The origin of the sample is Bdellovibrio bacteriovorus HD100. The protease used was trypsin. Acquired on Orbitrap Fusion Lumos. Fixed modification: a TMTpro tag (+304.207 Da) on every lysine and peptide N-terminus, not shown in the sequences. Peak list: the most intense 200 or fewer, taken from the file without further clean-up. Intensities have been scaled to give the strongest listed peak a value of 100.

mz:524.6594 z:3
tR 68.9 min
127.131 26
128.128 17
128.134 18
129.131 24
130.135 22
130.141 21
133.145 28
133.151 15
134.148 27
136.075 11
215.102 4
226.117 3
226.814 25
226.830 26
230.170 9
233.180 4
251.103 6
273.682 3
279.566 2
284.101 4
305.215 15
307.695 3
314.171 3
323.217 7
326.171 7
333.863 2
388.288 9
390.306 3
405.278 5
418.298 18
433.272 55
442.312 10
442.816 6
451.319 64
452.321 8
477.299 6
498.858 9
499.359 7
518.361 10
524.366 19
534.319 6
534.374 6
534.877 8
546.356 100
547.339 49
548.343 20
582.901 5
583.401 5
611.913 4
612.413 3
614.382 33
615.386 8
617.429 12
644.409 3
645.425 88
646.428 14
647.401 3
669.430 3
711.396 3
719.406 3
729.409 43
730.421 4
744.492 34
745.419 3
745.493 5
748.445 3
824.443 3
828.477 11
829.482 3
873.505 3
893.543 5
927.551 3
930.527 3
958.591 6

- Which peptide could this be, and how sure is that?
  QLVVVDYK
Assignment confidence: 99%

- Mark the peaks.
    127.131 tag reporter
  128.128 tag reporter
  128.134 tag reporter
  129.131 tag reporter
  130.135 tag reporter
  130.141 tag reporter
  133.145 tag reporter
  133.151 tag reporter
  134.148 tag reporter
  136.075 imm(Y)
  215.102 internal VD
  305.215 tag ion
  307.695 y2 2+
  314.171 internal VVD
  405.278 a1
  433.272 b1
  451.319 y1
  452.321 y1 isotope
  518.361 a2
  546.356 b2
  614.382 y2
  615.386 y2 isotope
  617.429 a3
  645.425 b3
  646.428 b3 isotope
  711.396 y3-H2O
  729.409 y3
  744.492 b4
  745.493 b4 isotope
  828.477 y4
  829.482 y4 isotope
  927.551 y5
  958.591 b6

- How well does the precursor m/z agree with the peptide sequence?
  Theoretical m/z 524.6599; mass error -1.0 ppm.

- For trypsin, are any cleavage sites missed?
  None were missed.

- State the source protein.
  Putative exonuclease (Bd3140, Q6MIL5), residues 772 to 779.